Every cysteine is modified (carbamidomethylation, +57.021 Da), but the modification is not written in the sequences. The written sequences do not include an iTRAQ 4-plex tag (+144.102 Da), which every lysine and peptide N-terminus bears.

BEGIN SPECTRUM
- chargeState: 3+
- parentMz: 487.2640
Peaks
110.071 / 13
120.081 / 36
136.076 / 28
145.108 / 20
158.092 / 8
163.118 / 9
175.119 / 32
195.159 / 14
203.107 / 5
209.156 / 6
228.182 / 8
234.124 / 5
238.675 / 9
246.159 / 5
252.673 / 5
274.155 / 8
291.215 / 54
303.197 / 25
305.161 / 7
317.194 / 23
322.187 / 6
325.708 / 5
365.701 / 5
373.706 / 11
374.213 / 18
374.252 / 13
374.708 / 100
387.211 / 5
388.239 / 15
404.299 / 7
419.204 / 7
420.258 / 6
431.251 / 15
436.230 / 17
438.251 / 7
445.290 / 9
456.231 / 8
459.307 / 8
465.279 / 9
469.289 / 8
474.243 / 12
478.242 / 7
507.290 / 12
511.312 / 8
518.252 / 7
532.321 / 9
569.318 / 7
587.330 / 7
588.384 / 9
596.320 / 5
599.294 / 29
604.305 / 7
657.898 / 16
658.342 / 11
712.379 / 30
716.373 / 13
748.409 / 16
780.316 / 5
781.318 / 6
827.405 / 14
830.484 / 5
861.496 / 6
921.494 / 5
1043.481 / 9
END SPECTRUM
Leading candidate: KSEDLYNFR
ID confidence: very strong
Elemental formula: C60[13C]6H102N16[15N]2O19; Precursor error: -0.6 ppm; Bonds covered: 8 of 8; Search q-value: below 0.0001; Protein match: Cystatin-11 (Cst11, Q9D269); Residues: 58-66; Protein's organism: Mus musculus; Neutral mass: 1458.770 Da
Interpreted peaks: {"immonium F": 120.081, "immonium Y": 136.076, "whole tag": 145.108, "y1-NH3": 158.092, "y1": 175.119, "b1^2+": 209.156, "b2^2+": 252.673, "y2-NH3": 305.161, "b3^2+": 317.194, "y2": 322.187, "b4-H2O^2+": 365.701, "b4^2+": 374.708, "y3-NH3": 419.204, "b5^2+": 431.251, "y3": 436.230, "y4": 599.294, "y5": 712.379, "b4": 748.409, "y6": 827.405, "b5": 861.496, "y8": 1043.481}

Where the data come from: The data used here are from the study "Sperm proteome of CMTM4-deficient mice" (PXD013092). Material from Mus musculus was analysed. Recorded for this sample: material: sperm; itraq mix: Cmtm4 knockout and wild type. Enzymatic digestion was performed using trypsin. Spectra were acquired on Q Exactive.